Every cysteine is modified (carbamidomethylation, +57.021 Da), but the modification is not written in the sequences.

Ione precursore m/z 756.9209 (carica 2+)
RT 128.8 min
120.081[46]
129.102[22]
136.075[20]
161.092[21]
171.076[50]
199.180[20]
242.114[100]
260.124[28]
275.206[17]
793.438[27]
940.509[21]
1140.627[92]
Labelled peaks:
242.114 b3-H2O
1140.627 y9
171.076 b2-H2O
120.081 immonium F
260.124 b3
793.438 y6
129.102 y1-H2O
940.509 y7
161.092 a2
275.206 y2
Hits:
#1 STAISLFFELEKK [90%]
Calculated monoisotopic mass: 1511.8235 Da | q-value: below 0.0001 | Protein: Elongation factor 2 (eef-2, P29691) | Location: 72-84 | Protein's organism: Caenorhabditis elegans

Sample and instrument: The specimen is from Caenorhabditis elegans. Sample details: material: whole animals, neuronal proteins labelled by TurboID; genotype: pan-neuronal pkc-1(A160E) gain of function; pan-neuronal TurboID; time: young adult; extract: streptavidin-enriched proteins, total peptides. Proteins were cut into peptides with trypsin. The instrument was Q Exactive HF, and the fragmentation method was HCD.